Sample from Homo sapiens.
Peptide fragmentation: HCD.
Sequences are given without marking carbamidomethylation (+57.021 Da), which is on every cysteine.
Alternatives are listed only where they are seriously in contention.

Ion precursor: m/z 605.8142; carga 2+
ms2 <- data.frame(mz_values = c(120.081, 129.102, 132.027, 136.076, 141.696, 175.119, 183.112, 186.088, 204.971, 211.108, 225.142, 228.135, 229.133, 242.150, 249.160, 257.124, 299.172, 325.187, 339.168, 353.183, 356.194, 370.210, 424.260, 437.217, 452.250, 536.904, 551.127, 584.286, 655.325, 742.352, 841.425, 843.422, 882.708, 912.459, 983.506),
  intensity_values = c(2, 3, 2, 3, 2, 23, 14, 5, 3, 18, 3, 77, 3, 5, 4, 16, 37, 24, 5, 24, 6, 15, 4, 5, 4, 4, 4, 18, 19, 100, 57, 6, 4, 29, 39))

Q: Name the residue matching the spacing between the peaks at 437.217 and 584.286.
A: Here the gap is 147.069, a match for phenylalanine (F) with its residue mass of 147.068.

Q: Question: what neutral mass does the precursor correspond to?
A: 1209.614 Da, calculated as (m/z − 1.00728) × 2.

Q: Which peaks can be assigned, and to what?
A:
175.12  y1 +R
437.22  y3 +FD
584.29  y4 +F
655.33  y5 +A
742.35  y6 +S
841.43  y7 +V
912.46  y8 +A
983.51  y9 +A
228.14  b2 +LN
299.17  b3 +A
370.21  b4 +A
211.11  b2-17
353.18  b4-17
452.25  b5-17
186.09  NA internal
242.15  AAV internal
257.12  NAA internal
356.19  NAAV internal
120.08  imm(F)

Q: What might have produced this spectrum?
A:
- LNAAVSAFFDR	0.99

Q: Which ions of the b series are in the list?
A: b2, b3 and b4.

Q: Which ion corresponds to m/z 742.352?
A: m/z 742.352 is identified as y6, representing the last 6 residues (SAFFDR), charge 1+.